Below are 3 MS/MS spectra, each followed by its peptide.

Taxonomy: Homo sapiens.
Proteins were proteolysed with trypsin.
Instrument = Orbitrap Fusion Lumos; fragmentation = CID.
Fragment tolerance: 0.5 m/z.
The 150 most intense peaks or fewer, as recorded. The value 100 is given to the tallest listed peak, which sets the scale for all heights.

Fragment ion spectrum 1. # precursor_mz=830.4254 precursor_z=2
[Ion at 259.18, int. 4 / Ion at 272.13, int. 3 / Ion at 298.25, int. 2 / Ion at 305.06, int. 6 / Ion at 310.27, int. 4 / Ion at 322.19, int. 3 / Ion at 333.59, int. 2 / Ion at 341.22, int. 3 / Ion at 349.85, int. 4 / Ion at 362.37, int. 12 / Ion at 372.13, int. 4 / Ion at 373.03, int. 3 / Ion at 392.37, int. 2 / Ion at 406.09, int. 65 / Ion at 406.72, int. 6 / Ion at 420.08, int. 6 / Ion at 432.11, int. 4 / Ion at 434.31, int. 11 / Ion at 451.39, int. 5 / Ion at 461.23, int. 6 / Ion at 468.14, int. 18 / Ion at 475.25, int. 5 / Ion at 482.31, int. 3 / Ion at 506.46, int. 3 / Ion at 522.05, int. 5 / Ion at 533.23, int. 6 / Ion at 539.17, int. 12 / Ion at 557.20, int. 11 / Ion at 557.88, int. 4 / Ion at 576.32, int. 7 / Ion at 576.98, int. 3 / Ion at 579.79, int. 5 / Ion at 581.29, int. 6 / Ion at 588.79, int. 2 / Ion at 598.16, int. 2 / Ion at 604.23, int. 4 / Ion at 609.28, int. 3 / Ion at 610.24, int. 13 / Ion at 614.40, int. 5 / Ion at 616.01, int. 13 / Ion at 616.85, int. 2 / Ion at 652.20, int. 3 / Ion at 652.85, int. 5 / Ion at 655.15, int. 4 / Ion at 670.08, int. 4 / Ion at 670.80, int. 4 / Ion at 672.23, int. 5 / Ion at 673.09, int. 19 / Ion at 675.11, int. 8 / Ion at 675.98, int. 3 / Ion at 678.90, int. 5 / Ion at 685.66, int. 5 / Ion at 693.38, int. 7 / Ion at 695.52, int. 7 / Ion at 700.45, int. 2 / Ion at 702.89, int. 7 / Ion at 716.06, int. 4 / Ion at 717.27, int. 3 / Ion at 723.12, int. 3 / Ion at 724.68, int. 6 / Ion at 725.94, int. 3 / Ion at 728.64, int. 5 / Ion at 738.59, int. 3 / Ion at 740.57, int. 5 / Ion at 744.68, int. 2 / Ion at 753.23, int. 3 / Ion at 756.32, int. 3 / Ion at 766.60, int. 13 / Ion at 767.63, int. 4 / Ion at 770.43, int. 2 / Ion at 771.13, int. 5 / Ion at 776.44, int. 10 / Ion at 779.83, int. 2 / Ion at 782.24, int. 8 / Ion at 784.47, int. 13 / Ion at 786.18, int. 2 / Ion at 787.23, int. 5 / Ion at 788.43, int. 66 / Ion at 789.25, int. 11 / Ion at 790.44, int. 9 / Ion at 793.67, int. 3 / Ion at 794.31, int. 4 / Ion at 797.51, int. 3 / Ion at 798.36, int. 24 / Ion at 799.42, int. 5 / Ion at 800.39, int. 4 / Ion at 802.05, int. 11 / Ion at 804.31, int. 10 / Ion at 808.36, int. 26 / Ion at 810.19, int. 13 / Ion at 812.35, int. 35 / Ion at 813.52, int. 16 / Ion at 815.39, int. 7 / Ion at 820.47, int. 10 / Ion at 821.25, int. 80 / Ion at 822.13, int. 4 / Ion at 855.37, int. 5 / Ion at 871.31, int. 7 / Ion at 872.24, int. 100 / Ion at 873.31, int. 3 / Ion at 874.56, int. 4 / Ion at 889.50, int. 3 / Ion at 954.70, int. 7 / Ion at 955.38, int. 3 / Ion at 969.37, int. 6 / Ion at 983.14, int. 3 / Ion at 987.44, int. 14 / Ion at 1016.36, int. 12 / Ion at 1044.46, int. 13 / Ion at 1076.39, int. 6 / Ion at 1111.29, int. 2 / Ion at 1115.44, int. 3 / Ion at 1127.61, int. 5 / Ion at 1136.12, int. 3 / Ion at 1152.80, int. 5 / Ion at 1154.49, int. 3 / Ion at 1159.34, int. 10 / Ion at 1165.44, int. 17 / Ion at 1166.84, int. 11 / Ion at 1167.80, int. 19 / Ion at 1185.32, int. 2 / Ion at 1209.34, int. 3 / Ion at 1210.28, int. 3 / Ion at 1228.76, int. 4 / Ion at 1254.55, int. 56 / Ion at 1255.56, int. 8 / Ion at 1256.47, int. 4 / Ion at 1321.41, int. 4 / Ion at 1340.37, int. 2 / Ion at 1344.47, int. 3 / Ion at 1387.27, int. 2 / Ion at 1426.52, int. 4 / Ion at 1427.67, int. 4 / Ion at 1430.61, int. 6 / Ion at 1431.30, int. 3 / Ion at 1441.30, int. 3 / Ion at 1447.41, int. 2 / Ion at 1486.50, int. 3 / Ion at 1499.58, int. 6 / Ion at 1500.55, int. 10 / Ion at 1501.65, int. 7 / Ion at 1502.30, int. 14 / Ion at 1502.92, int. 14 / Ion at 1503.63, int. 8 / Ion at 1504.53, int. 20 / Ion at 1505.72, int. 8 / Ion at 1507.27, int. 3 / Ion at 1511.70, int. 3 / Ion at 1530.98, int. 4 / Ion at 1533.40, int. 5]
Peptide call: (tmtpro)-TPLGDTTHTC(cam)PR (prob. 0.99)
Modified residues: a TMTpro tag on the N-terminus and carbamidomethylation on C10
Share of listed intensity explained: 37%
Cleavages seen: 9 of 11
Species: Homo sapiens
Ion assignments:
- 272.13: y2
- 406.09: b1
- 432.11: y3
- 475.25: a2
- 533.23: y4
- 652.20: y5-H2O
- 670.08: y5
- 673.09: b4
- 753.23: y6-H2O
- 770.43: b5-H2O
- 788.43: b5
- 789.25: b5 iso1
- 821.25: p-H2O++
- 871.31: b6-H2O
- 872.24: y7
- 873.31: y7 iso1
- 889.50: b6
- 969.37: y8-H2O
- 987.44: y8
- 1044.46: y9
- 1127.61: b8
- 1254.55: y11
- 1255.56: y11 iso1

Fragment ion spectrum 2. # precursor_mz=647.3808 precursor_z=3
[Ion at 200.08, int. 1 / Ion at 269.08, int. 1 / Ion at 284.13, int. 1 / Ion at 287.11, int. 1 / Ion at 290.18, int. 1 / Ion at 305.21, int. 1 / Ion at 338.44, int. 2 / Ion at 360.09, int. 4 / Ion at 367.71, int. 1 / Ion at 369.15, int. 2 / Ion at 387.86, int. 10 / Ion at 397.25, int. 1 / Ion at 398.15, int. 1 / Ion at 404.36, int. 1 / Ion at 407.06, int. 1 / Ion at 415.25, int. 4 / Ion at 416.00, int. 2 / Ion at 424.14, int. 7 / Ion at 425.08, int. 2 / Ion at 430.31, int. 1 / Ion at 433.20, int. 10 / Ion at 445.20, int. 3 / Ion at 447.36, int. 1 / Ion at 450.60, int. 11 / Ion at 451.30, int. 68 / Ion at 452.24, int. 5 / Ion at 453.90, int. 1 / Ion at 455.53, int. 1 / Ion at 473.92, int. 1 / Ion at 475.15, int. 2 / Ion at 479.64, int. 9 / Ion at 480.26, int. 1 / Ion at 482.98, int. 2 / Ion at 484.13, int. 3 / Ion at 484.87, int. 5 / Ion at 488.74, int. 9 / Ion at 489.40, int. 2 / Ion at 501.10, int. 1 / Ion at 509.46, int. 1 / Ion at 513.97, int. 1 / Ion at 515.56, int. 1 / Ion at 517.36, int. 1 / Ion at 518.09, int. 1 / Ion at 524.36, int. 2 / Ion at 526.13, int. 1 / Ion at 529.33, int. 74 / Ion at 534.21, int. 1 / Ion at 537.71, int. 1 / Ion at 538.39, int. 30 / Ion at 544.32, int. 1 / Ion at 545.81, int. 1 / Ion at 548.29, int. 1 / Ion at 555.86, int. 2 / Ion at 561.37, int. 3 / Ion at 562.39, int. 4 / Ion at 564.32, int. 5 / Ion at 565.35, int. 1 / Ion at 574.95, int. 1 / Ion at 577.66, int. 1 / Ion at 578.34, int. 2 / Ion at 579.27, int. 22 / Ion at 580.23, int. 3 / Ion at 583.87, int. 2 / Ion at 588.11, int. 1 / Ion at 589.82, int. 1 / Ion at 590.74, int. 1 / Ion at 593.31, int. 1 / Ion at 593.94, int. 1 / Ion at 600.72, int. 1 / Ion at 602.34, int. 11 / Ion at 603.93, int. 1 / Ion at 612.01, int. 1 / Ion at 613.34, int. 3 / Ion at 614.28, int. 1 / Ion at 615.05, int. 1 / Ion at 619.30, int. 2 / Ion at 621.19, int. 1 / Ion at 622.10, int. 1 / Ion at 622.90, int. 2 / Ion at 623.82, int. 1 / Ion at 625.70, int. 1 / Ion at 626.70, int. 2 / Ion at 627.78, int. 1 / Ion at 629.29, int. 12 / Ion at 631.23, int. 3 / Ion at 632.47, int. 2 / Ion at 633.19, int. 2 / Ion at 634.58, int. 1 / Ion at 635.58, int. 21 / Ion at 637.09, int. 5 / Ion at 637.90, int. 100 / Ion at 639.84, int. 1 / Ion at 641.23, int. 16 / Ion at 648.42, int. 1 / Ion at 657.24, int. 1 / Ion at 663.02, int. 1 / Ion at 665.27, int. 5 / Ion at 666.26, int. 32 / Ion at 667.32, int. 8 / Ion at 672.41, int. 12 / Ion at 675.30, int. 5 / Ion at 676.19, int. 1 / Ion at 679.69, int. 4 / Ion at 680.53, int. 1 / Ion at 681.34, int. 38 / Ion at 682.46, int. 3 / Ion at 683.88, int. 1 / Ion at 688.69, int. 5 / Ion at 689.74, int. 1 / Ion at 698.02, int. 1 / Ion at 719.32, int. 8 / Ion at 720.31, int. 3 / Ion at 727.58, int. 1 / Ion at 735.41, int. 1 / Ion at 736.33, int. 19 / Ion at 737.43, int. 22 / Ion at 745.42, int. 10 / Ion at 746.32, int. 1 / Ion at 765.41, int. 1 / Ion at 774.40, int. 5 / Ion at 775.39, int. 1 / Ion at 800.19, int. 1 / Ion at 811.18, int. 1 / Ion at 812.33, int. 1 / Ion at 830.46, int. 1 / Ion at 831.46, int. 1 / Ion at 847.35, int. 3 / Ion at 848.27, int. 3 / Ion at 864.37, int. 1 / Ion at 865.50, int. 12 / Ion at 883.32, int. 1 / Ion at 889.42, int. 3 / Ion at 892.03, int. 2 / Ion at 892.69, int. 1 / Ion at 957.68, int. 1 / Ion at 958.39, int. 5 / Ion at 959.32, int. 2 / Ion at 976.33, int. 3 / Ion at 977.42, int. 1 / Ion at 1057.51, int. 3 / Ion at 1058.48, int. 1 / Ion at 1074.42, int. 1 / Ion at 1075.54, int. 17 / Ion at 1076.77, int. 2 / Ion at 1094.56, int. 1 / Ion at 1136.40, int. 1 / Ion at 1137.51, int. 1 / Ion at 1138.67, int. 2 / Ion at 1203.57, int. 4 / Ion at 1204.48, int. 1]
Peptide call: (tmtpro)-VASIVDSVQASQK(tmtpro) (prob. 0.99)
Modified residues: a TMTpro tag on the N-terminus and a TMTpro tag on K13
Share of listed intensity explained: 72%
Cleavages seen: 9 of 12
Species: Homo sapiens
Ion assignments:
- 387.86: b5++
- 433.20: y5++ or y1-H2O
- 445.20: b6++
- 451.30: y1
- 452.24: y1 iso1
- 479.64: b7-H2O++
- 482.98: y6++
- 488.74: b7++
- 529.33: b8-H2O++
- 538.39: b8++
- 561.37: y2-H2O
- 579.27: y2
- 580.23: y2 iso1
- 602.34: b9++
- 629.29: b10-H2O++ or b10-NH3++
- 637.90: b10++
- 666.26: y3
- 667.32: y3 iso1
- 672.41: b11-H2O++
- 675.30: b4
- 676.19: b4 iso1
- 681.34: b11++
- 719.32: y4-H2O
- 720.31: y4-H2O iso1
- 736.33: b12-H2O++
- 737.43: y4
- 745.42: b12++
- 774.40: b5
- 775.39: b5 iso1
- 847.35: y5-H2O
- 865.50: y5
- 889.42: b6
- 1075.54: b8
- 1203.57: b9
- 1204.48: b9 iso1

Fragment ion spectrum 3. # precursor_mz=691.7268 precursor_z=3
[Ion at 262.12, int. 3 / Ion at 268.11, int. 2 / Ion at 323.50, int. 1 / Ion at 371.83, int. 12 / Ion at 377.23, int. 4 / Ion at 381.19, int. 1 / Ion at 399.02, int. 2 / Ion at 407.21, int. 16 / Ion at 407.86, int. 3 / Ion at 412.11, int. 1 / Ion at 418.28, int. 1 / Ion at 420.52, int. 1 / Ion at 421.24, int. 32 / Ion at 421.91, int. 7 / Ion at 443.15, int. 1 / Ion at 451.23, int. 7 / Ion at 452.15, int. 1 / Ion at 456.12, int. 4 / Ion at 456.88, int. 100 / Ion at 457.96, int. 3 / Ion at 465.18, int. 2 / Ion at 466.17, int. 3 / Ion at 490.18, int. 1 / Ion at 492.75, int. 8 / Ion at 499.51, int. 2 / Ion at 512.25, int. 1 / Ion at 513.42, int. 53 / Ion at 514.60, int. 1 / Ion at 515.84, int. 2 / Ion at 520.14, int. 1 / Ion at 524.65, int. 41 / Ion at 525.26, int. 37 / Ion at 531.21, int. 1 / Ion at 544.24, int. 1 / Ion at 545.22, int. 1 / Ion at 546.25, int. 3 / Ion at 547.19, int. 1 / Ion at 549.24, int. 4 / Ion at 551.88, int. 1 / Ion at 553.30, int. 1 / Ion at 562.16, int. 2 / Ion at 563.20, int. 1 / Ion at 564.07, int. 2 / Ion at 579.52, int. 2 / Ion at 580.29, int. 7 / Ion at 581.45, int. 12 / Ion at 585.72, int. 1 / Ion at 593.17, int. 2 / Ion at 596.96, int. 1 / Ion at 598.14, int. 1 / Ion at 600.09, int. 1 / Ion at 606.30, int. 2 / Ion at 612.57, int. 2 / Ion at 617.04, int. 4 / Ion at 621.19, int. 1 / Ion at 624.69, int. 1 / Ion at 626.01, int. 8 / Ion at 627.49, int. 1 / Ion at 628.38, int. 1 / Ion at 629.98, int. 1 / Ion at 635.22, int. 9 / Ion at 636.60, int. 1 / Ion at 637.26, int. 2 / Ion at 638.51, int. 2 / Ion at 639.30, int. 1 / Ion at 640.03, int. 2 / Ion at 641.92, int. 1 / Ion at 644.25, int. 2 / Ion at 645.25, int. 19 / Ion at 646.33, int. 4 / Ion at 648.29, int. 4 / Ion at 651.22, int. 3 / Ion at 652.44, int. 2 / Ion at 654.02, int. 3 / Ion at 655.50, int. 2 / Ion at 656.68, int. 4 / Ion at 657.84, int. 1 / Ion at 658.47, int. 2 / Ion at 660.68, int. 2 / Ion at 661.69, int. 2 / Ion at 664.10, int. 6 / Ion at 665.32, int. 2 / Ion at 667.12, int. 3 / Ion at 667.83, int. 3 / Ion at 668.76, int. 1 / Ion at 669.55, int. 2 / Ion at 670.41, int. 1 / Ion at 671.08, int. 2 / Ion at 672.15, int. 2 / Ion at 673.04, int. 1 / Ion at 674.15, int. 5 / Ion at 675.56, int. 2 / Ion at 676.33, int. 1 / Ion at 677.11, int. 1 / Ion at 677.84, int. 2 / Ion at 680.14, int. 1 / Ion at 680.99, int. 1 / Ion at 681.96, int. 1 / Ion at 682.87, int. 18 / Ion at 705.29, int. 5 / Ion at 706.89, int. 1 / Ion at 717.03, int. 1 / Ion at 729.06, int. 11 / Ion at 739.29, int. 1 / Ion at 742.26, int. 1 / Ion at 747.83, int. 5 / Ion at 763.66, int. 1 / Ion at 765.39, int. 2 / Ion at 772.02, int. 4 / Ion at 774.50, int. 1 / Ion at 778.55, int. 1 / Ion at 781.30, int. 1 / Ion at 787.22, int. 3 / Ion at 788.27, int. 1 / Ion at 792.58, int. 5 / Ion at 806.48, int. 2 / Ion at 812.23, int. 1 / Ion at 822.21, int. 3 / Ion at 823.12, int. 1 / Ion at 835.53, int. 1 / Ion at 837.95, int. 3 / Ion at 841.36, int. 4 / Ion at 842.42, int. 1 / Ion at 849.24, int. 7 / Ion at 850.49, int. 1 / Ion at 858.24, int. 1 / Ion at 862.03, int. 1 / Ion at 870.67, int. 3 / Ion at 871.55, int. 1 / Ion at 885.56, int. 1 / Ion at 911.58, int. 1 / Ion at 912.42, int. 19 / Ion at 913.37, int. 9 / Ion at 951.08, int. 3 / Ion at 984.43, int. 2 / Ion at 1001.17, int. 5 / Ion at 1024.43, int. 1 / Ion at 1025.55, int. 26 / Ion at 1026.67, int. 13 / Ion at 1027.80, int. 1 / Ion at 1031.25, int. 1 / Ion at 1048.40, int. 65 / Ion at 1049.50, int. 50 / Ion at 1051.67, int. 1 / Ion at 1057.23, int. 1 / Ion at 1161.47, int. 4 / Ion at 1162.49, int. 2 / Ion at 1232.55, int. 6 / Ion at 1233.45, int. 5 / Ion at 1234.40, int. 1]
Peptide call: (tmtpro)-ILNPVAIPEGQFIDSR (prob. 0.99)
Modified residues: a TMTpro tag on the N-terminus
Share of listed intensity explained: 60%
Cleavages seen: 10 of 15
Species: Homo sapiens
Ion assignments:
- 262.12: y2
- 371.83: b4++
- 377.23: y3
- 421.24: b5++
- 456.88: b6++
- 513.42: b7++ or b2-H2O
- 524.65: y9++
- 581.45: y10++
- 626.01: b9++
- 645.25: b3
- 646.33: b3 iso1
- 765.39: y6
- 772.02: y14++
- 822.21: y7
- 823.12: y7 iso1
- 841.36: b5
- 842.42: b5 iso1
- 912.42: b6
- 913.37: b6 iso1
- 1025.55: b7
- 1026.67: b7 iso1
- 1048.40: y9
- 1049.50: y9 iso1
- 1161.47: y10
- 1162.49: y10 iso1
- 1232.55: y11
- 1233.45: y11 iso1